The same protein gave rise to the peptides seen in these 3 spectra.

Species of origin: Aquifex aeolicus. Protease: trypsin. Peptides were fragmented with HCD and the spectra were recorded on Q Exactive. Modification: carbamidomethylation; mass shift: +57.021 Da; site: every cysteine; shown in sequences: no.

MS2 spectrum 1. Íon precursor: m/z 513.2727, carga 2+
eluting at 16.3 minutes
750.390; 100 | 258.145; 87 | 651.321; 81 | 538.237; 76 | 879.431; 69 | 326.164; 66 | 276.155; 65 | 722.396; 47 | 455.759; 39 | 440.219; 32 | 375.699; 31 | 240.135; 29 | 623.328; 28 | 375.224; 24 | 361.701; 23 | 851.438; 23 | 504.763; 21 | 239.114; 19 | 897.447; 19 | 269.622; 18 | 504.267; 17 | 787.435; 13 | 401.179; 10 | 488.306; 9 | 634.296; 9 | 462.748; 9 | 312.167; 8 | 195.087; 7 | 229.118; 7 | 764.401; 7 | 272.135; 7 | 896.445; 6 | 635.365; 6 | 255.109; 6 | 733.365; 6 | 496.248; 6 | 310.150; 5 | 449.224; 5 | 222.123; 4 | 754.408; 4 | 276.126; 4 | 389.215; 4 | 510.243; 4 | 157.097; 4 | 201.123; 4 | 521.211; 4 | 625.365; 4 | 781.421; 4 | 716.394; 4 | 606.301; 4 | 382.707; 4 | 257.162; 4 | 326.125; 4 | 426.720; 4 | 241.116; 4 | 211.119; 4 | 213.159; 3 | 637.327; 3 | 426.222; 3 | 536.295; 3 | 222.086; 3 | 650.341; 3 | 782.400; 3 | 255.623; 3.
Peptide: DREHLVEK
Confidence: 0.99
Close rivals: none close
Peak assignments: 276.155 (y2 +EK), 375.224 (y3 +V), 488.306 (y4 +L), 625.365 (y5 +H), 754.408 (y6 +E), 455.759 (y7^2 +R), 272.135 (b2 +DR), 401.179 (b3 +E), 538.237 (b4 +H), 269.622 (b4^2), 651.321 (b5 +L), 326.164 (b5^2), 750.390 (b6 +V), 375.699 (b6^2), 879.431 (b7 +E), 440.219 (b7^2), 258.145 (y2-H2O), 255.109 (b2-NH3), 521.211 (b4-NH3), 634.296 (b5-NH3), 733.365 (b6-NH3), 510.243 (a4), 623.328 (a5), 722.396 (a6), 851.438 (a7), 504.267 (precursor-H2O^2), 504.763 (precursor-NH3^2), 201.123 (internal VE-CO), 213.159 (internal LV), 229.118 (internal VE), 536.295 (internal REHL)

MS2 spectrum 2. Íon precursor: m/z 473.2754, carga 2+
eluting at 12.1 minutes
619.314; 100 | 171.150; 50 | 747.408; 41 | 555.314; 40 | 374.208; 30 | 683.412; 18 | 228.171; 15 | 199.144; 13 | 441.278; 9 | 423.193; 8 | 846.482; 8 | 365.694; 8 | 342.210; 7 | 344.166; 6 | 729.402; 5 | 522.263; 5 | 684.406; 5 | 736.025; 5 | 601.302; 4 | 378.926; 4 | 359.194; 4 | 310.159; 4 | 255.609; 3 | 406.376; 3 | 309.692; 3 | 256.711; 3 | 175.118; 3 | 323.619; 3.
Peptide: VVKPVM[Oxidation]EK
Confidence: 0.99
Close rivals: none close
Peak assignments: 423.193 (y3 +M[Oxidation]EK), 522.263 (y4 +V), 619.314 (y5 +P), 310.159 (y5^2), 747.408 (y6 +K), 374.208 (y6^2), 846.482 (y7 +V), 199.144 (b2 +VV), 359.194 (y3-CH4SO), 555.314 (y5-CH4SO), 601.302 (y5-H2O), 683.412 (y6-CH4SO), 729.402 (y6-H2O), 342.210 (y6-CH4SO^2), 365.694 (y6-NH3^2), 171.150 (a2), 441.278 (precursor-CH4SO^2), 228.171 (internal VK), 344.166 (internal PVM[Oxidation])

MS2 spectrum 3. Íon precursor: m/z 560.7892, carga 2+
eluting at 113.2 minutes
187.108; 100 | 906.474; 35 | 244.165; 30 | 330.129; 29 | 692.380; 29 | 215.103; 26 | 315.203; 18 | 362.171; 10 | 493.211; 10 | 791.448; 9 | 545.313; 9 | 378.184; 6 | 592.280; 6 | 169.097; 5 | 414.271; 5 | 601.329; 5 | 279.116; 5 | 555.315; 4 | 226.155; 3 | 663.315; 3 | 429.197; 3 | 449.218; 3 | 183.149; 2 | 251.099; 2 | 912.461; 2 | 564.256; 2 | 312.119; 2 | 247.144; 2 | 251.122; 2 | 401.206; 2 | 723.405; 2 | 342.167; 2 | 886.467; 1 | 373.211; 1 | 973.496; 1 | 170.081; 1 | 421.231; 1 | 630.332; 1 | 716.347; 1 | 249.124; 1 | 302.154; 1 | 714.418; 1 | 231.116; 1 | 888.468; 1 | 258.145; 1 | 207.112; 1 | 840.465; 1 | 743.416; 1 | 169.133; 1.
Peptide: DVDVFMVAPK
Confidence: 0.99
Close rivals: none close
Peak assignments: 244.165 (y2 +PK), 315.203 (y3 +A), 414.271 (y4 +V), 545.313 (y5 +M), 692.380 (y6 +F), 791.448 (y7 +V), 906.474 (y8 +D), 215.103 (b2 +DV), 330.129 (b3 +D), 429.197 (b4 +V), 226.155 (y2-H2O), 888.468 (y8-H2O), 312.119 (b3-H2O), 187.108 (a2), 401.206 (a4), 169.097 (internal AP), 231.116 (internal MV), 247.144 (internal VF), 251.122 (internal FM-CO), 279.116 (internal FM), 302.154 (internal MVA), 362.171 (internal DVF), 378.184 (internal VFM), 493.211 (internal DVFM)

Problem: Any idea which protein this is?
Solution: Ketol-acid reductoisomerase (NADP(+)) (ilvC, O67289).

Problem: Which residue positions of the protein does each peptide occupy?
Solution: DVDVFMVAPK (122-131), VVKPVMEK (269-276), DREHLVEK (308-315).

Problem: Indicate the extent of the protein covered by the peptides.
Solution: Sequence coverage is 8% (26 of 333 residues).